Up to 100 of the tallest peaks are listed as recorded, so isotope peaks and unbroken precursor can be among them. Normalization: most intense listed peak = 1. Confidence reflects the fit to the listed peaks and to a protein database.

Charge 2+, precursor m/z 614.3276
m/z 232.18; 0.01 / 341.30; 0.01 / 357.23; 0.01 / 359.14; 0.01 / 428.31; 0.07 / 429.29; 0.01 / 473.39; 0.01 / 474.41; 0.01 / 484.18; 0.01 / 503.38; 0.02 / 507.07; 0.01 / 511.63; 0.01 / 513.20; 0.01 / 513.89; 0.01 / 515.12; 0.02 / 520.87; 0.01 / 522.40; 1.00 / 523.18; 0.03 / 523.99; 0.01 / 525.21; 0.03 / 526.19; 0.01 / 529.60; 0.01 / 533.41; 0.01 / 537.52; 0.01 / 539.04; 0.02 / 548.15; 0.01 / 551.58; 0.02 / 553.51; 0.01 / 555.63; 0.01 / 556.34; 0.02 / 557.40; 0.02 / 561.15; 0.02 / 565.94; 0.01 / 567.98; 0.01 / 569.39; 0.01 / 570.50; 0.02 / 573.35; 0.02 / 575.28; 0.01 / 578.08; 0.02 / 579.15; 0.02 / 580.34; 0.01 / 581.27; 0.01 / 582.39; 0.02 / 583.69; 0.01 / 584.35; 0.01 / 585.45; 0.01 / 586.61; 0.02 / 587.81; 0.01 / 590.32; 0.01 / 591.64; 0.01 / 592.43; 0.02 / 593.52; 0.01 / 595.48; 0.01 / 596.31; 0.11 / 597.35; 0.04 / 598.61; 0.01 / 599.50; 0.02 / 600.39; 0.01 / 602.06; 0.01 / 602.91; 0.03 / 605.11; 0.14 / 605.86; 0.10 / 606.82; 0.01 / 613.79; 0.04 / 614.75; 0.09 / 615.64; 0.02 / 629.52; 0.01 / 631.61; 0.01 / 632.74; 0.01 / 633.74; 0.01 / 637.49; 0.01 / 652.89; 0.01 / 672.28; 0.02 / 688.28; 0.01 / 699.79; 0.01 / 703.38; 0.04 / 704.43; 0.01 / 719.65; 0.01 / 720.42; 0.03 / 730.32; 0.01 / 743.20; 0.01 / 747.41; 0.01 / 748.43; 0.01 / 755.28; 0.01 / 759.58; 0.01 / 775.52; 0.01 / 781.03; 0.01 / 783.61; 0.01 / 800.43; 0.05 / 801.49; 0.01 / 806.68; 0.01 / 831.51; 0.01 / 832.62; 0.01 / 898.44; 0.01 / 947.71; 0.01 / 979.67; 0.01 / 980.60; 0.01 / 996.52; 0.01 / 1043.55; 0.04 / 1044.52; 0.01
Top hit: ALPDGAFQPVGR
Assignment confidence: near certain
Molecular formula: C55H86N16O16
Error: -0.1 ppm
Bonds covered: 4 of 11
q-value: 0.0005
Protein: Chondroadherin-like protein (Chadl, E9Q7T7)
Neutral mass: 1226.641 Da
Stretches of unproven order: A1-L2, P3-A6, P9-R12
Peak assignments: 428.31 = y4 | 429.29 = y4 13C | 522.40 = y10++ | 525.21 = b6 | 526.19 = b6 13C | 556.34 = y5 | 605.11 = p-H2O++ | 703.38 = y6 | 704.43 = y6 13C | 800.43 = b8 | 801.49 = b8 13C | 1043.55 = y10 | 1044.52 = y10 13C

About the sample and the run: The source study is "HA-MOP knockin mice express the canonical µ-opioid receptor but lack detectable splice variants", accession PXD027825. Biological source: Mus musculus. Sample conditions: material: brain HA immunoprecipitate, HA-MOP gel band; genotype: HA-MOP knock-in (HA-tagged Oprm1); treatment: morphine; dose: 30 mg/kg i.p; time: 30 min; extract: anti-HA immunoprecipitation, in-gel tryptic digest. Digestion of the proteins employed trypsin. How were the spectra acquired? On LTQ Orbitrap Velos, using CID. Fragment tolerance: 0.5 m/z.